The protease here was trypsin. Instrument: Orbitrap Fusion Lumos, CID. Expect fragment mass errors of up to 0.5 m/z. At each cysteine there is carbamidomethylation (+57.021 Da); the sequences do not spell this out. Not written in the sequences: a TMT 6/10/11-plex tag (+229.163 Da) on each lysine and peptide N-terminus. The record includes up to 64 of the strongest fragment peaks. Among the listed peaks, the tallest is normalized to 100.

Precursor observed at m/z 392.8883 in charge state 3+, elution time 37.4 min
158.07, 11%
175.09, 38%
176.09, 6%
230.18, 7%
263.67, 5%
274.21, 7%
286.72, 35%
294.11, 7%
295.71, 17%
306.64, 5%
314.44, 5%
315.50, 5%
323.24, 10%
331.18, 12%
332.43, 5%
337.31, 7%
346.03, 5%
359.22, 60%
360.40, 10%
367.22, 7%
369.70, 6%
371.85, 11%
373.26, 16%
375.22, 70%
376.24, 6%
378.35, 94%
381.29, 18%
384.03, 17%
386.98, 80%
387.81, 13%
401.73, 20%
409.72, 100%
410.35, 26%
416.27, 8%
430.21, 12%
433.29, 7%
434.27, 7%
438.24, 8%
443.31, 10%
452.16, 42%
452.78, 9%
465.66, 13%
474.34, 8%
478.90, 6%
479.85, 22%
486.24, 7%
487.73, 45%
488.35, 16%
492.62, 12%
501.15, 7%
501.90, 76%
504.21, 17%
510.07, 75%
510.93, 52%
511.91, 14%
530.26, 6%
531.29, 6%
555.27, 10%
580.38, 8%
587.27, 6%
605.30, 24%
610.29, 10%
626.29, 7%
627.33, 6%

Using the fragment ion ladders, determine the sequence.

Converting the precursor at m/z 392.8883 (3+) to neutral mass gives 1175.643 Da.

y ions: C-terminus first, starting mass water plus a proton (19.018):
y1 175.09: +156.07 = R
y2 274.21: +99.12 = V
y3 375.22: +101.01 = T
y4 504.21: +128.99 = E
y5 605.30: +101.09 = T
From the final y ion to the whole peptide (MH+): 571.35 = a gap that could be R + W, after taking off the terminal +229.16

b ions, from the N-terminus, starting at a proton (1.007):
b1 359.22: +358.21 = E with the terminal +229.16
b2 416.27: +57.05 = G

Joining the ladders at b 416.27 and y 605.30: 156.09 = R

Peptide: EGRTETVR | calculated mass: 1175.646 Da.

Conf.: 0.99
Peak labels: 409.72 y7 2+; 386.98 p-H2O 3+; 501.90 b7 2+; 375.22 y3; 359.22 b1; 452.16 b6 2+; 175.09 y1; 286.72 b3 2+; 605.30 y5; 401.73 b5 2+; 381.29 y6 2+; 504.21 y4; 331.18 a1; 158.07 y1-NH3; 555.27 b3-NH3; 443.31 b6-H2O 2+; 360.40 b1 isotope; 416.27 b2; 274.21 y2; 486.24 y4-H2O; 337.31 b4 2+; 376.24 y3 isotope; 587.27 y5-H2O